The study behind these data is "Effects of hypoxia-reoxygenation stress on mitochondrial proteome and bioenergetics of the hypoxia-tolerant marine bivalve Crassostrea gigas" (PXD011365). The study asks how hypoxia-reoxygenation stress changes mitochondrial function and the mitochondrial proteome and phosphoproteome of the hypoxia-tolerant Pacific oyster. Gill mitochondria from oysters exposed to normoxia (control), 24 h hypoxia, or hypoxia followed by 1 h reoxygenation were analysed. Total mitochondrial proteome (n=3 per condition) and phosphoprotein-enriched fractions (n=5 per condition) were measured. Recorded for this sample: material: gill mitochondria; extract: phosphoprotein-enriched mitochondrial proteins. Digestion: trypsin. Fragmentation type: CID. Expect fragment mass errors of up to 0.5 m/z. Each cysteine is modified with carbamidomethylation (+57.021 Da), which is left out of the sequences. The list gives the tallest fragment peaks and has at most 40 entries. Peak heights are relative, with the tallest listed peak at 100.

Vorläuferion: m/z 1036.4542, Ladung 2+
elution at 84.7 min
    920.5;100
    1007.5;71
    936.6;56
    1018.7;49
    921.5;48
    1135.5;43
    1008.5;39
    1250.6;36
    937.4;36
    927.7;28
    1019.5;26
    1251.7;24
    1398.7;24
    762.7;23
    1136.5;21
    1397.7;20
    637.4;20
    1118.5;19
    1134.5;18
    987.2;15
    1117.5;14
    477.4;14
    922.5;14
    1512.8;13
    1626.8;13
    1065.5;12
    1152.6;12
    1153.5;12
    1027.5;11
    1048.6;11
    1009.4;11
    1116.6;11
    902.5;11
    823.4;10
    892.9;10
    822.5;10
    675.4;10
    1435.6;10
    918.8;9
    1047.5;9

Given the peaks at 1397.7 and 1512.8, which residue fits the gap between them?
Gap: 115.1 | Match: aspartate (D) | Residue mass: 115.0

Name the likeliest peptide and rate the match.
VTSGTNDFDQSPWCTATGK (99%)

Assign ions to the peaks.
477.4: y5; 637.4: y6; 675.4: b7; 822.5: b8; 823.4: y7; 892.9: y16 2+; 902.5: y8-H2O; 920.5: y8; 921.5: y8 M+1; 936.6: y17 2+; 987.2: y18 2+; 1007.5: y9; 1008.5: y9 M+1; 1027.5: prec-H2O 2+; 1047.5: b10-H2O; 1048.6: b10-NH3; 1065.5: b10; 1118.5: y10-NH3; 1134.5: b11-H2O; 1135.5: y10; 1136.5: y10 M+1; 1152.6: b11; 1250.6: y11; 1251.7: y11 M+1; 1397.7: y12; 1435.6: b13; 1512.8: y13; 1626.8: y14

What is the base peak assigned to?
Peak m/z 920.5 -> y8: the last 8 residues (PWCTATGK), charge 1+.

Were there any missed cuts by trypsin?
No missed cleavages.

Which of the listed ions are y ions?
y5, y6, y7, y8, y9, y10, y11, y12, y13, y14, y16, y17 and y18.

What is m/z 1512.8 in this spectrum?
The ion y13 gives the peak at m/z 1512.8; it corresponds to the last 13 residues (DFDQSPWCTATGK), charge 1+.